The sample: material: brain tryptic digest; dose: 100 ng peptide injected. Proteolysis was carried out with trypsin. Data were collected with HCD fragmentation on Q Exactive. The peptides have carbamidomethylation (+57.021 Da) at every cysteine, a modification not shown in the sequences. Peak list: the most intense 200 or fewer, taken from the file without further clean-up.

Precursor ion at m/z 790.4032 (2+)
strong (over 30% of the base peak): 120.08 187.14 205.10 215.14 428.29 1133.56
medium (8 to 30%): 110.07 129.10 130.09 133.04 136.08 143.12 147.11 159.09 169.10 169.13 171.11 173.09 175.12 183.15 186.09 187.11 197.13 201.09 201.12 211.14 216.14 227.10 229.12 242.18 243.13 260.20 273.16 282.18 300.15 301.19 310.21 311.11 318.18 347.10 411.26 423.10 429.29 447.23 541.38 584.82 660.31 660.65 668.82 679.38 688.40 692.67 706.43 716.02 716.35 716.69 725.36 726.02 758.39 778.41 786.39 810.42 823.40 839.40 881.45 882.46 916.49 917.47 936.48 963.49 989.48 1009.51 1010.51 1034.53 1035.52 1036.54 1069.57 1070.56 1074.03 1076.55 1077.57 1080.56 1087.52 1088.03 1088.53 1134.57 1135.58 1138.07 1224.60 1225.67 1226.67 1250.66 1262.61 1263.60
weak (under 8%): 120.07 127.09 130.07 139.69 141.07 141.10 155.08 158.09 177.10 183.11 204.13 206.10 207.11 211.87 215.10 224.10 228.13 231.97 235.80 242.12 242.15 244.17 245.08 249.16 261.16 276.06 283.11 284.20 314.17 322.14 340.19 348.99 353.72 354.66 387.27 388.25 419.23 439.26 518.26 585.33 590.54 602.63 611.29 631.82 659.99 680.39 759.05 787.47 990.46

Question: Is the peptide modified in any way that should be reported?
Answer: Yes, it bears oxidation on M9.

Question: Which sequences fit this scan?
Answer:
1) FGLEGCEVM[+15.9949]IPALK, probability 99%

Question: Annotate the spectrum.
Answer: 120.08 immonium F, 129.10 y1-H2O, 130.09 y1-NH3, 133.04 immonium C(cam), 147.11 y1, 177.10 a2, 205.10 b2, 206.10 b2 M+1, 242.18 y2-H2O, 260.20 y2, 282.18 internal IPA, 300.15 internal GLE, 318.18 b3, 347.10 internal EGC, 411.26 y4-NH3, 419.23 a4, 428.29 y4, 429.29 y4 M+1, 447.23 b4, 541.38 y5, 688.40 y6, 758.39 precursor-CH4SO^2, 787.47 y7, 1069.57 y10-CH4SO, 1076.55 y9, 1133.56 y10, 1134.57 y10 M+1, 1135.58 y10 M+2, 1262.61 y11, 1263.60 y11 M+1

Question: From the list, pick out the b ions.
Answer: b2, b3 and b4.

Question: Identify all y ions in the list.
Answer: y1, y2, y4, y5, y6, y7, y9, y10 and y11.

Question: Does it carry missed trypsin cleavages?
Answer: No, none.